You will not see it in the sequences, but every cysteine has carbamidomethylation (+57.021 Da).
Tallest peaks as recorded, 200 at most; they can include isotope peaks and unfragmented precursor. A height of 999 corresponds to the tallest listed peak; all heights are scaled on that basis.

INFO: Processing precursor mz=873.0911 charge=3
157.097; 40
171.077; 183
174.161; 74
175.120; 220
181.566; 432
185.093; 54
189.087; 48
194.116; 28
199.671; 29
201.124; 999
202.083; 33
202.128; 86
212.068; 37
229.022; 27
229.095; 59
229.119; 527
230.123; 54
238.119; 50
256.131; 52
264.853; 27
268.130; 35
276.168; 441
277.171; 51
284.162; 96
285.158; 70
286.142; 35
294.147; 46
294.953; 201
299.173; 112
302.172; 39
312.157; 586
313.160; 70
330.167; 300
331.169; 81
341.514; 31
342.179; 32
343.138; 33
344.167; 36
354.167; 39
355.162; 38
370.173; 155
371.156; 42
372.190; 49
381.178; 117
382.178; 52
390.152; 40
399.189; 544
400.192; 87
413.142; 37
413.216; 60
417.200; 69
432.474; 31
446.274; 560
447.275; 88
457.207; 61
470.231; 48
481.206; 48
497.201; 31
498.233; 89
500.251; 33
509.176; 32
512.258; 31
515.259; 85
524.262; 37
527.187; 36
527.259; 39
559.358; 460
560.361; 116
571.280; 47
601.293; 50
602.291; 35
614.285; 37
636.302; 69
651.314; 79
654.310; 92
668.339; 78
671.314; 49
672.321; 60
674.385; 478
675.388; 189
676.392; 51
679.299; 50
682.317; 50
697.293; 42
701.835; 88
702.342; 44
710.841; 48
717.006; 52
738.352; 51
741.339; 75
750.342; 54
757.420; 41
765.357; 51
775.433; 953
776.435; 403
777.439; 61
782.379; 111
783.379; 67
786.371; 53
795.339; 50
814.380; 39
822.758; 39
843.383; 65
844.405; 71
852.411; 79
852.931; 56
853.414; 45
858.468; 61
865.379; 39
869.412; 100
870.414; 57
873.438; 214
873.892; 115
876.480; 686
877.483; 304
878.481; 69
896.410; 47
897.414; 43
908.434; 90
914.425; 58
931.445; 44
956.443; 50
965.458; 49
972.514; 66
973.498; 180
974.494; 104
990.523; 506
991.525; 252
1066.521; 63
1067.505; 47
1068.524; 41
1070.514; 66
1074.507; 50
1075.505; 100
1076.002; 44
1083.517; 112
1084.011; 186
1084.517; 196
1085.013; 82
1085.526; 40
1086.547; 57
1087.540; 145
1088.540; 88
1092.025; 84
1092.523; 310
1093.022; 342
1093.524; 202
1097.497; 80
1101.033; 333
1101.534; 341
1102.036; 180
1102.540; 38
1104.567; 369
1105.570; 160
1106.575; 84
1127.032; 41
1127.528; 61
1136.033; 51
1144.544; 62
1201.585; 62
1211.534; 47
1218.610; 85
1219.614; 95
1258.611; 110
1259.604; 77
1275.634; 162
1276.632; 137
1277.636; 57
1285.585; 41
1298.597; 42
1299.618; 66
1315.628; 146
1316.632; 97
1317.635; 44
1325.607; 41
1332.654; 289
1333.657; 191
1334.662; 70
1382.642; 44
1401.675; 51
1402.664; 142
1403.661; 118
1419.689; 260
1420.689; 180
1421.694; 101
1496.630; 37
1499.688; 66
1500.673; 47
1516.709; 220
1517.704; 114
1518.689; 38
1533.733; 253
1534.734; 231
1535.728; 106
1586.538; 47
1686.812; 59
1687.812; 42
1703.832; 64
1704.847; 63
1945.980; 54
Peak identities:
- y1 +R, 175.120
- y2 +T, 276.168
- y3 +K(ac), 446.274
- y4 +L, 559.358
- y5 +D, 674.385
- y6 +T, 775.433
- y7 +T, 876.480
- y8 +N, 990.523
- y9 +N, 1104.567
- y10 +N, 1218.610
- y11 +G, 1275.634
- y12 +G, 1332.654
- y13 +S, 1419.689
- y14 +N, 1533.733
- y15 +K(ac), 1703.832
- y21(2+), 1101.033
- y22(2+) +S, 1144.544
- b2 +DL, 229.119
- b3 +T, 330.167
- b4 +S, 417.200
- b7 +PSA, 672.321
- b8 +N, 786.371
- b9 +G, 843.383
- b10 +A, 914.425
- y6-H2O, 757.420
- y7-H2O, 858.468
- y8-H2O, 972.514
- y8-NH3, 973.498
- y9-H2O, 1086.547
- y9-NH3, 1087.540
- y10-NH3, 1201.585
- y11-NH3, 1258.611
- y12-NH3, 1315.628
- y13-H2O, 1401.675
- y13-NH3, 1402.664
- y13-NH3(2+), 701.835
- y14-NH3, 1516.709
- y15-NH3, 1686.812
- y21-H2O(2+), 1092.025
- y21-NH3(2+), 1092.523
- y22-NH3(2+), 1136.033
- b3-H2O, 312.157
- b4-H2O, 399.189
- b7-H2O, 654.310
- b10-H2O, 896.410
- b11-H2O, 1066.521
- b11-NH3, 1067.505
- b14-NH3, 1325.607
- a2, 201.124
- a3, 302.172
- internal SP-CO, 157.097
- internal TS-H2O, 171.077
- internal SP, 185.093
- internal TS, 189.087
- internal NS, 202.083
- internal NN, 229.095
- internal PSA-H2O, 238.119
- internal PSA, 256.131
- internal TSP-H2O, 268.130
- internal K(ac)N, 285.158
- internal TSP, 286.142
- internal GAK(ac), 299.173
- internal NNN, 343.138
- internal PSAN, 370.173
- internal K(ac)NS, 372.190
- internal NGAK(ac), 413.216
- internal PSANGA, 498.233
- a2+i, 202.128
- b2+i, 230.123
- y2+i, 277.171
- b3-H2O+i, 313.160
- b3+i, 331.169
- b4-H2O+i, 400.192
- y3+i, 447.275
- y4+i, 560.361
- y5+i, 675.388
- y5+2i, 676.392
- y13-NH3(2+)+i, 702.342
- y6+i, 776.435
- y6+2i, 777.439
- y7+i, 877.483
- y7+2i, 878.481
- b10-H2O+i, 897.414
- y8-NH3+i, 974.494
- y8+i, 991.525
- y9-NH3+i, 1088.540
- y21-NH3(2+)+i, 1093.022
- y21-NH3(2+)+2i, 1093.524
- y21(2+)+i, 1101.534
- y21(2+)+2i, 1102.036
- y21(2+)+3i, 1102.540
- y9+i, 1105.570
- y9+2i, 1106.575
- y10+i, 1219.614
- y11-NH3+i, 1259.604
- y11+i, 1276.632
- y11+2i, 1277.636
- y12-NH3+i, 1316.632
- y12-NH3+2i, 1317.635
- y12+i, 1333.657
- y12+2i, 1334.662
- y13-NH3+i, 1403.661
- y13+i, 1420.689
- y13+2i, 1421.694
- y14-NH3+i, 1517.704
- y14+i, 1534.734
- y14+2i, 1535.728
- y15-NH3+i, 1687.812
- y15+i, 1704.847
Top hit: DLTSPSANGAK(ac)NSGGNNNTTDLK(ac)TR
Reliability: 90%
Mods: acetylation on K11 and acetylation on K23
Monoisotopic mass: 2616.2376 Da
Error: +5.3 ppm
Explained intensity: 76%
Backbone bonds with an ion: 21 of 24
From protein: Glucose-signaling factor 2 (GSF2, Q04697)
Position in protein: 218-242
Species: Saccharomyces cerevisiae
Neutral mass: 2616.251 Da
Order taken from the database: D1-L2, P5-A7

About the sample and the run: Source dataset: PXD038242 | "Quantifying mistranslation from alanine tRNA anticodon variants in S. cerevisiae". The sample is from Saccharomyces cerevisiae. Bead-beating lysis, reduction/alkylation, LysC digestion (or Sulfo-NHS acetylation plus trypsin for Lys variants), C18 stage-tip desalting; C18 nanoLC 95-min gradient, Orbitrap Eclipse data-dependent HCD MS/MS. Recorded for this sample: material: cells; medium: medium lacking leucine and uracil. Protein digestion was performed with trypsin. Instrument: Orbitrap Eclipse (fragmentation by HCD).